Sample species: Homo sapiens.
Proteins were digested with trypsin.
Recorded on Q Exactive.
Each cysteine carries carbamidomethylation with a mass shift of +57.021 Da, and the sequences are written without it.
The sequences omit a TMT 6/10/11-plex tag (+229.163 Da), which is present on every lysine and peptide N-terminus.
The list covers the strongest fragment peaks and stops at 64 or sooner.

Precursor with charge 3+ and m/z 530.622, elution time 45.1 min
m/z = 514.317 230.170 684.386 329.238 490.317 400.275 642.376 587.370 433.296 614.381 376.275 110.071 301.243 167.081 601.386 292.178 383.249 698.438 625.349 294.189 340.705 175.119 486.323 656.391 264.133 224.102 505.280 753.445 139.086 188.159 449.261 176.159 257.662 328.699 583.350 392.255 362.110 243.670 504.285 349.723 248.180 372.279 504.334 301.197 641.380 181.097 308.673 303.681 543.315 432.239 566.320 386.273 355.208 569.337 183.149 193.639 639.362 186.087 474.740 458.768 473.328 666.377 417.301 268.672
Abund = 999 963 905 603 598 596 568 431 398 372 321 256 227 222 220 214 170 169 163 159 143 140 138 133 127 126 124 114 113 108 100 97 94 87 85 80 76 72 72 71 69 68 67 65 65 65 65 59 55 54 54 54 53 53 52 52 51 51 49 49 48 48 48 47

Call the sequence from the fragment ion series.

Precursor m/z 530.622 at 3+ works out to 1588.844 Da neutral mass.

y-ion ladder, read starting at the C-terminus, from H2O plus a proton (19.018):
y1 376.275: +357.257 = K(+229.16)
y2 433.296: +57.021 = G
y3 490.317: +57.021 = G
y4 587.370: +97.053 = P
From the last y ion to the intact peptide (MH+): 1002.48 = a gap (residues unknown)

b ions, from the N-terminus, starting at a proton (1.007):
b1 329.238: +328.231 = V with the terminal +229.16
b2 400.275: +71.037 = A
b3 514.317: +114.042 = N
b4 642.376: +128.059 = Q

Across the two ladders, b 642.376 to the complement of y 587.370: 361.11 = a gap (residues unknown)

These singly charged ions give only part of the sequence: VANQ{361.11}PGGK.

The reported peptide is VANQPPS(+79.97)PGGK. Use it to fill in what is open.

361.11: PPS(+79.97), 361.104 by calculation
Whole peptide: calculated 1588.838 Da, measured 1588.844.

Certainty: 99%
Fragment assignments: 376.275 [y1] | 433.296 [y2] | 490.317 [y3] | 587.370 [y4] | 294.189 [y4^2+] | 474.740 [y7^2+] | 329.238 [b1] | 400.275 [b2] | 514.317 [b3] | 642.376 [b4] | 656.391 [y5-H3PO4] | 328.699 [y5-H3PO4^2+] | 753.445 [y6-H3PO4] | 625.349 [b4-NH3] | 301.243 [a1] | 372.279 [a2] | 486.323 [a3] | 614.381 [a4] | 186.087 [int AN] | 362.110 [int PPS(+79.97)] | 230.170 [tag ion]